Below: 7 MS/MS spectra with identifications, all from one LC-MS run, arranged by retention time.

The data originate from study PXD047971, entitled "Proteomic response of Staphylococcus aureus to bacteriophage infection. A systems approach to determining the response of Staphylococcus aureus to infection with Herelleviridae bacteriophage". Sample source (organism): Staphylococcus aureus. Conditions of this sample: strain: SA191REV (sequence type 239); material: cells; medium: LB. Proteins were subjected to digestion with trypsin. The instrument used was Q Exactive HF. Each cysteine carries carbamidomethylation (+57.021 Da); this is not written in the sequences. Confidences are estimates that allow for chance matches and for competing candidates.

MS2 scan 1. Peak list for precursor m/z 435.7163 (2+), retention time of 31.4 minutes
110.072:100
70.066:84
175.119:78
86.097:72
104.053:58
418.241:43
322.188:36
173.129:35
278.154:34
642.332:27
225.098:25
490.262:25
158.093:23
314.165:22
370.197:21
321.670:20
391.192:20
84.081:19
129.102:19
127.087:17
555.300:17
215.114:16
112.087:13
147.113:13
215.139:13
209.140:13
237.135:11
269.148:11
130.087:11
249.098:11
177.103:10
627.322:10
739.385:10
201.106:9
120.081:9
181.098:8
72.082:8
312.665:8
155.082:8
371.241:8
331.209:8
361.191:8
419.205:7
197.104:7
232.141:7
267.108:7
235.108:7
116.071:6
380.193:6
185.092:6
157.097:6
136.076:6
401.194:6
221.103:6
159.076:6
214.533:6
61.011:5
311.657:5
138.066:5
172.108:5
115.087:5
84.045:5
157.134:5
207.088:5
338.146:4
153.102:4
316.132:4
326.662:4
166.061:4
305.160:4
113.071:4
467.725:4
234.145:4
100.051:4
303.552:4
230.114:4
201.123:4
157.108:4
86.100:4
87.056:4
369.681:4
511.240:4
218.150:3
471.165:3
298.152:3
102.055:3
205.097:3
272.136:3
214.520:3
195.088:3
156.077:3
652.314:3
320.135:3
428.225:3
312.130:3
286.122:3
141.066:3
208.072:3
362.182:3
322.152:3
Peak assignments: 175.119 y1; 232.141 y2; 331.209 y3; 418.241 y4; 555.300 y5; 278.154 y5^2; 642.332 y6; 321.670 y6^2; 739.385 y7; 370.197 y7^2; 316.132 b3; 157.108 y1-H2O; 158.093 y1-NH3; 215.114 y2-NH3; 269.148 y5-H2O^2; 312.665 y6-H2O^2; 361.191 y7-H2O^2; 201.106 a2; 129.102 internal VG-CO; 157.097 internal VG; 185.092 internal PS; 197.104 internal SH-CO; 207.088 internal SH-H2O; 225.098 internal SH; 312.130 internal SHS; 322.152 internal PSH; 70.066 P immonium; 72.082 V immonium; 104.053 M immonium; 110.072 H immonium; 112.087 R-NH3 immonium
First choice: MPSHSVGR
Estimated probability: 99%
Elemental formula: C35H59N13O11S
Calculated mass: 869.4178 Da
Error: +0.3 ppm
Backbone bonds with an ion: 7 of 7
Observed mass: 869.418 Da
Order not fixed by the main ion series: none

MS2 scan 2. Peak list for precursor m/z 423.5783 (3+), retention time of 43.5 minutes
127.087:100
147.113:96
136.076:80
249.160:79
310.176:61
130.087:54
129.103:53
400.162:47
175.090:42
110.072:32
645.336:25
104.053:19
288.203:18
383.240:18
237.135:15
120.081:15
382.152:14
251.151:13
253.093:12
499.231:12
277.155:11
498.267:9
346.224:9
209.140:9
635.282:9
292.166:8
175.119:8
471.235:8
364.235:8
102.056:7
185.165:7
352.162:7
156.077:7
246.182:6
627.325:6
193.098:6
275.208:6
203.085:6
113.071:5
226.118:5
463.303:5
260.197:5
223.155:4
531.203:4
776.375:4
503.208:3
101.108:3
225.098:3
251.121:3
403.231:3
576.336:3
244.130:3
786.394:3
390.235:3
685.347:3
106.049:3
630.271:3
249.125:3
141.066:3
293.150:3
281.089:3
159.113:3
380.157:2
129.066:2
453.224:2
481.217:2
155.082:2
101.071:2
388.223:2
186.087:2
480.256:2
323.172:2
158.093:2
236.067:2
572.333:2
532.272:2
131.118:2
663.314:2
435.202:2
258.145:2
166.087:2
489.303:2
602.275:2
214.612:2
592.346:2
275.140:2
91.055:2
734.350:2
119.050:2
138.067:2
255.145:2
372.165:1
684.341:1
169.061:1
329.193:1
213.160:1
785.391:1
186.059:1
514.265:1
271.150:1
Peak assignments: 147.113 y1; 275.208 y2; 390.235 y3; 489.303 y4; 576.336 y5; 251.151 b2; 364.235 b3; 463.303 b4; 592.346 b5; 129.103 y1-H2O; 130.087 y1-NH3; 346.224 b3-H2O; 223.155 a2; 101.108 K immonium; 102.056 E immonium; 110.072 H immonium
First choice: HLLVETSVDKK
Estimated probability: 99%
Elemental formula: C56H97N15O18
Calculated mass: 1267.7136 Da
Error: -0.4 ppm
Backbone bonds with an ion: 9 of 10
Observed mass: 1267.713 Da
Order not fixed by the main ion series: H1-L2
Probable second peptide in the scan: AGMGYTGSHDLR [z=3] - 129.066 b2; 175.119 y1; 288.203 y2; 403.231 y3; 627.325 y5; 684.341 y6; 785.391 y7

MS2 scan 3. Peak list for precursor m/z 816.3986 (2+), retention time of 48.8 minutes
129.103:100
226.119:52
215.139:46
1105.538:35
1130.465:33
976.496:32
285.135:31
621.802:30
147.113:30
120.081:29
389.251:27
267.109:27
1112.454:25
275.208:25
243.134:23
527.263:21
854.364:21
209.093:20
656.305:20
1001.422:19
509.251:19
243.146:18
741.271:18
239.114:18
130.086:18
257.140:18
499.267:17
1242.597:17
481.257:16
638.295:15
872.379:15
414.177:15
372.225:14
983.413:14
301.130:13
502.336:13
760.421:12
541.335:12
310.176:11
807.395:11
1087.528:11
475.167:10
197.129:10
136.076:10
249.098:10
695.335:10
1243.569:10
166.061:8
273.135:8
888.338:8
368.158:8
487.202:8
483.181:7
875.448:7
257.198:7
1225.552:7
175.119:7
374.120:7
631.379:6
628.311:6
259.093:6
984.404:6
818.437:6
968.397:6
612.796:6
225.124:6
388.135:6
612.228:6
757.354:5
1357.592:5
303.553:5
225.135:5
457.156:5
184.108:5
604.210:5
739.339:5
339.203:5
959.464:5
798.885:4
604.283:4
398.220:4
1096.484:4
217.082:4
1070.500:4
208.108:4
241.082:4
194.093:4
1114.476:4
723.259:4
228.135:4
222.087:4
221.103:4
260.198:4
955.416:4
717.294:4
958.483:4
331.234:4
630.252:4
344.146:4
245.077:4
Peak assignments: 147.113 y1; 275.208 y2; 389.251 y3; 502.336 y4; 631.379 y5; 760.421 y6; 875.448 y7; 976.496 y8; 1105.538 y9; 1242.597 y10; 621.802 y10^2; 695.335 y11^2; 243.134 b2; 527.263 b4; 656.305 b5; 757.354 b6; 872.379 b7; 1001.422 b8; 1130.465 b9; 1357.592 b11; 129.103 y1-H2O; 130.086 y1-NH3; 257.198 y2-H2O; 372.225 y3-NH3; 958.483 y8-H2O; 959.464 y8-NH3; 1087.528 y9-H2O; 612.796 y10-H2O^2; 225.124 b2-H2O; 509.251 b4-H2O; 638.295 b5-H2O; 739.339 b6-H2O; 854.364 b7-H2O; 983.413 b8-H2O; 1112.454 b9-H2O; 215.139 a2; 499.267 a4; 628.311 a5; 807.395 p-H2O^2; 217.082 internal TD; 228.135 internal IN; 239.114 internal HE-CO; 241.082 internal EE-H2O; 243.146 internal NK; 245.077 internal DE; 249.098 internal HE-H2O; 257.140 internal FH-CO; 259.093 internal EE; 267.109 internal HE; 285.135 internal FH; 368.158 internal HET; 374.120 internal DEE; 398.220 internal LFH; 414.177 internal FHE; 475.167 internal ETDE; 483.181 internal HETD; 487.202 internal DEEI; 120.081 F immonium
First choice: ELFHETDEEINKK
Estimated probability: 99%
Elemental formula: C71H110N18O26
Calculated mass: 1630.7839 Da
Error: -0.7 ppm
Backbone bonds with an ion: 11 of 12
Observed mass: 1630.783 Da
Order not fixed by the main ion series: E1-L2

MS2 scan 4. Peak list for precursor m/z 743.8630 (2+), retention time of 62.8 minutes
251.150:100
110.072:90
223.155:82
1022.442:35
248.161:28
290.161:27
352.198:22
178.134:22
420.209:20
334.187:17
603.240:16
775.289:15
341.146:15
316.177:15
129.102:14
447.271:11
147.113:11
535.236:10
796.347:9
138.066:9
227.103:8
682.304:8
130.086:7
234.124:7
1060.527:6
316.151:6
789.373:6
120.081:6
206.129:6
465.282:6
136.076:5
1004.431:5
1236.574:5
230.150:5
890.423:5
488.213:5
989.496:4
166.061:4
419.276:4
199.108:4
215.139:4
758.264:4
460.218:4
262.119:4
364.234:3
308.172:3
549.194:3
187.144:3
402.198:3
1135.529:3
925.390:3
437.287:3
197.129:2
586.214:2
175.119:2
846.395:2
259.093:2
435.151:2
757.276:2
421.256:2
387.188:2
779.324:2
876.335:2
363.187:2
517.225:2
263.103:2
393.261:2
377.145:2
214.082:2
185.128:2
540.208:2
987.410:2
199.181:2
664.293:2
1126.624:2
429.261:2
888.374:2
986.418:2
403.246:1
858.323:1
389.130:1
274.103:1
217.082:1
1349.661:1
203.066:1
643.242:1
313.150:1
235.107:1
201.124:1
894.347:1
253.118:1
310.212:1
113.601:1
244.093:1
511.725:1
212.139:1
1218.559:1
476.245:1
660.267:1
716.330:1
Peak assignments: 147.113 y1; 248.161 y2; 363.187 y3; 420.209 y4; 535.236 y5; 682.304 y6; 796.347 y7; 925.390 y8; 1022.442 y9; 511.725 y9^2; 1135.529 y10; 1236.574 y11; 1349.661 y12; 251.150 b2; 352.198 b3; 465.282 b4; 129.102 y1-H2O; 130.086 y1-NH3; 230.150 y2-H2O; 402.198 y4-H2O; 517.225 y5-H2O; 664.293 y6-H2O; 779.324 y7-NH3; 1004.431 y9-H2O; 1218.559 y11-H2O; 334.187 b3-H2O; 447.271 b4-H2O; 223.155 a2; 437.287 a4; 187.144 internal LT-CO; 197.129 internal LT-H2O; 199.108 internal PE-CO; 215.139 internal LT; 217.082 internal DT; 227.103 internal PE; 234.124 internal NF-CO; 235.107 internal FD-CO; 244.093 internal EN; 262.119 internal NF; 263.103 internal FD; 274.103 internal GDT; 341.146 internal PEN; 377.145 internal NFD; 389.130 internal DGDT; 435.151 internal FDGD; 488.213 internal PENF; 603.240 internal PENFD; 660.267 internal PENFDG; 110.072 H immonium; 120.081 F immonium
First choice: HLTIPENFDGDTK
Estimated probability: 99%
Elemental formula: C65H99N17O23
Calculated mass: 1485.7100 Da
Error: +1.0 ppm
Backbone bonds with an ion: 12 of 12
Taxon: Staphylococcus aureus
Observed mass: 1485.711 Da
Order not fixed by the main ion series: none

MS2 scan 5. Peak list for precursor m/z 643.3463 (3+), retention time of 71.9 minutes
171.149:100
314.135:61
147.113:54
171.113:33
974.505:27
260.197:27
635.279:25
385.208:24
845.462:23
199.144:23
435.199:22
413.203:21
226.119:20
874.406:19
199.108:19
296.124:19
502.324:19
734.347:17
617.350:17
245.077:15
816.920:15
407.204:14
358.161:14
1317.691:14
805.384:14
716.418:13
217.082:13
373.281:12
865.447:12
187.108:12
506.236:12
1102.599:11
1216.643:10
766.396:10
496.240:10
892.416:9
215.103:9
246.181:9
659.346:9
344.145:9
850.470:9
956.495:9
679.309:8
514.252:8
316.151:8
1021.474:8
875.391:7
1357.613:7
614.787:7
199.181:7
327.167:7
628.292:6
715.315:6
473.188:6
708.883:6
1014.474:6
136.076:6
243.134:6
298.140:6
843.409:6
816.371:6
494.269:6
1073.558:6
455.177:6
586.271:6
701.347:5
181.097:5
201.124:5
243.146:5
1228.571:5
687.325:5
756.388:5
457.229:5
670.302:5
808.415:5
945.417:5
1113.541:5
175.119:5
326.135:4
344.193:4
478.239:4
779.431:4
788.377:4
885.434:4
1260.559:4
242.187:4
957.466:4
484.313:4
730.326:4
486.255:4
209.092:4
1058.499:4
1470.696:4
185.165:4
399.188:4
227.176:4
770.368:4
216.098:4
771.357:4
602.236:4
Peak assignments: 147.113 y1; 260.197 y2; 373.281 y3; 502.324 y4; 617.350 y5; 716.418 y6; 845.462 y7; 974.505 y8; 1102.599 y9; 1216.643 y10; 1317.691 y11; 659.346 y11^2; 708.883 y12^2; 766.396 y13^2; 816.920 y14^2; 865.447 y15^2; 199.144 b2; 242.187 y2-H2O; 484.313 y4-H2O; 956.495 y8-H2O; 808.415 b8-H2O; 171.149 a2; 296.124 internal PTD-H2O; 298.140 internal TDV-H2O; 314.135 internal PTD; 316.151 internal TDV; 326.135 internal EVD-H2O; 344.145 internal EVD; 344.193 internal TNK; 358.161 internal EEV; 413.203 internal VPTD; 457.229 internal VDEL; 473.188 internal EEVD; 486.255 internal KEEV; 514.252 internal PTDVT; 628.292 internal PTDVTN
First choice: VVPTDVTNKEEVDELIK
Estimated probability: 99%
Elemental formula: C84H142N20O31
Calculated mass: 1927.0150 Da
Error: +1.1 ppm
Backbone bonds with an ion: 15 of 16
Observed mass: 1927.017 Da
Order not fixed by the main ion series: none

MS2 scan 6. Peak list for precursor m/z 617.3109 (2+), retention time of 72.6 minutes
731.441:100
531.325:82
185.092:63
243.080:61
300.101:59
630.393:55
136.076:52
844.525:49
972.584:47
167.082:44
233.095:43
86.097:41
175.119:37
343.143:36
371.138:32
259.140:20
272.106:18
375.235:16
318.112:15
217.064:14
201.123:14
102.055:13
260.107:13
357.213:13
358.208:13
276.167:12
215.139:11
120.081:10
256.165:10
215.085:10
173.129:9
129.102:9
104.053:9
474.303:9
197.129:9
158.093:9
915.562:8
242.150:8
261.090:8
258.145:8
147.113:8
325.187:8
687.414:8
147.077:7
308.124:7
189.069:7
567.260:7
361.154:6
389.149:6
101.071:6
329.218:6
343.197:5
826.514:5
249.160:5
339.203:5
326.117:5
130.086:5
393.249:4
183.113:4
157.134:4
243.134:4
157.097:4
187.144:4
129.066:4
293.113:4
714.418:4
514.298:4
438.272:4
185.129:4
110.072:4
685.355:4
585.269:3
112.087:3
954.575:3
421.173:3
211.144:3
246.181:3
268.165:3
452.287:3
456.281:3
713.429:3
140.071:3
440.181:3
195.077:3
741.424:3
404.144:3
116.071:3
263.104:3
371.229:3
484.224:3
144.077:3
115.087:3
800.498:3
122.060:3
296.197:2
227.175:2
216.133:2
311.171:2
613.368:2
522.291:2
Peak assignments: 147.113 y1; 246.181 y2; 393.249 y3; 522.291 y4; 685.355 y5; 308.124 b3; 129.102 y1-H2O; 130.086 y1-NH3; 86.097 L/I immonium; 101.071 Q immonium; 102.055 E immonium; 120.081 F immonium; 136.076 Y immonium
First choice: SGYIQYEFVK
Estimated probability: 90%
Elemental formula: C59H84N12O17
Calculated mass: 1232.6077 Da
Error: -0.4 ppm
Backbone bonds with an ion: 6 of 9
Taxon: Staphylococcus aureus
Observed mass: 1232.607 Da
Order not fixed by the main ion series: S1-Y3, I4-Q5

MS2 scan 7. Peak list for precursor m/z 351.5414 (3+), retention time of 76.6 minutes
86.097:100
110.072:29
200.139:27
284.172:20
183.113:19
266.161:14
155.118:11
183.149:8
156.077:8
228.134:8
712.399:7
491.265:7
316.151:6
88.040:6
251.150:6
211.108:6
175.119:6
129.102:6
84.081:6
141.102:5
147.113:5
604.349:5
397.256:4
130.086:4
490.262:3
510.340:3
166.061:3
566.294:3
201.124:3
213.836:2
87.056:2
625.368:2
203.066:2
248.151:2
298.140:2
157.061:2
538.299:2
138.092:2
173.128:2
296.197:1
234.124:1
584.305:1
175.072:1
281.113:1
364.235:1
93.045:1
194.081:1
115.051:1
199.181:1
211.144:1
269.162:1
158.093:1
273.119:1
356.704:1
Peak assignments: 147.113 y1; 284.172 y2; 397.256 y3; 510.340 y4; 625.368 y5; 712.399 y6; 356.704 y6^2; 228.134 b2; 129.102 y1-H2O; 130.086 y1-NH3; 266.161 y2-H2O; 211.108 b2-NH3; 200.139 a2; 173.128 internal IS-CO; 175.072 internal SD-CO; 183.113 internal IS-H2O; 201.124 internal IS; 203.066 internal SD; 251.150 internal IH; 298.140 internal ISD-H2O; 316.151 internal ISD; 364.235 internal LIH; 84.081 K-NH3 immonium; 86.097 L/I immonium; 87.056 N immonium; 88.040 D immonium; 110.072 H immonium
First choice: LNISDLIHK
Estimated probability: 99%
Elemental formula: C47H81N13O14
Calculated mass: 1051.6026 Da
Error: -0.2 ppm
Backbone bonds with an ion: 7 of 8
Observed mass: 1051.602 Da
Order not fixed by the main ion series: L1-N2